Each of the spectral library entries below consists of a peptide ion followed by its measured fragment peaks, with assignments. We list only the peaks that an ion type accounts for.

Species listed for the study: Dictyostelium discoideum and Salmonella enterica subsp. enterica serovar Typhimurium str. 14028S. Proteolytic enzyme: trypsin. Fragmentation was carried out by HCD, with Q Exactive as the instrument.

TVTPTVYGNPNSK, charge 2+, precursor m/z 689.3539
129.102/12 [y(1)-H2O+]
136.075/3 [immonium Y]
147.112/6 [y(1)+]
171.112/19 [internal TP-CO]
173.128/96 [a(2)+]
181.097/15 [internal TP-H2O]
183.112/7 [b(2)-H2O+]
199.107/23 [internal TP]
201.123/100 [b(2)+]
212.102/3 [internal NP]
216.134/2 [y(2)-H2O+]
234.144/7 [y(2)+]
280.165/15 [internal VTP-H2O]
282.143/9 [internal TPT-H2O]
298.175/12 [internal VTP]
299.132/2 [internal PNS]
300.154/3 [internal TPT]
302.170/26 [b(3)+]
381.212/8 [b(4)-H2O+]
399.221/2 [b(4)+]
428.211/5 [y(4)-NH3+]
445.239/40 [y(4)+]
538.771/44 [y(10)++]
559.278/7 [y(5)+]
580.289/9 [y(11)-H2O++]
589.295/20 [y(11)++]
616.304/35 [y(6)+]
779.365/72 [y(7)+]
861.410/2 [y(8)-NH3+]
878.436/29 [y(8)+]
979.480/27 [y(9)+]
1076.535/64 [y(10)+]
1177.582/19 [y(11)+]
Match confidence: 0.99